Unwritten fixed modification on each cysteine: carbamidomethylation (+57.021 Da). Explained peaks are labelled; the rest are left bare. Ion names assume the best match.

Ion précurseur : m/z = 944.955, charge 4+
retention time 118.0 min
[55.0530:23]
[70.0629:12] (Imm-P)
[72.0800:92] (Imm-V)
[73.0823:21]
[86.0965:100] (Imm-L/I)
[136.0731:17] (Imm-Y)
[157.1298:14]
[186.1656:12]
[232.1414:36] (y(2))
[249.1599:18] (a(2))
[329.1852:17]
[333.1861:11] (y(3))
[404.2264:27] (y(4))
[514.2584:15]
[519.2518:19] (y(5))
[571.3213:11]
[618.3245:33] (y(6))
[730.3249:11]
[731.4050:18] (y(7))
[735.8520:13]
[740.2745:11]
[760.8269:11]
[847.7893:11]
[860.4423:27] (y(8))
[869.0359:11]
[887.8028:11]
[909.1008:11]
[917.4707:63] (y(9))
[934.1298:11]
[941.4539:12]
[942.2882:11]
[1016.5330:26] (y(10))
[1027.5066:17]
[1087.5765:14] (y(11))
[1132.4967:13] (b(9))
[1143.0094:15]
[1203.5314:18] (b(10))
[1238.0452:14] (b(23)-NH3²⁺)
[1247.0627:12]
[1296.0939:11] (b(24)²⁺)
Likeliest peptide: YLDFMDSFLAPGETPHPSDNVGTVVAVGELVDATGR, probability 0.90
Mods: none; Molecular formula: C167H254N42O56S; Theoretical neutral mass: 3775.8040 Da; Cleavages seen: 13 of 35; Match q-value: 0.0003; Protein match: 2-methylcitrate dehydratase (prpD, I3R9U2); Neutral mass: 3775.791 Da; Order taken from the database: Y1-L9, P11-V24, G35-R36

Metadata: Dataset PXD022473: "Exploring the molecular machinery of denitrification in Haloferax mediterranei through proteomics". Derived from Haloferax mediterranei ATCC 33500. Recorded for this sample: strain: R-4 (ATCC 33500); material: membrane fraction (detergent micelles); genotype: wild type; treatment: anaerobic with 50 mM nitrate (denitrifying); time: 6 days anaerobic incubation; medium: 20% salt water with 0.5% yeast extract; extract: Triton X-100 solubilised membrane proteins; method: reversed-phase peptide LC, positive ESI QTOF, Auto MS/MS. Protein cleavage by trypsin. Fragmentation was done with CID.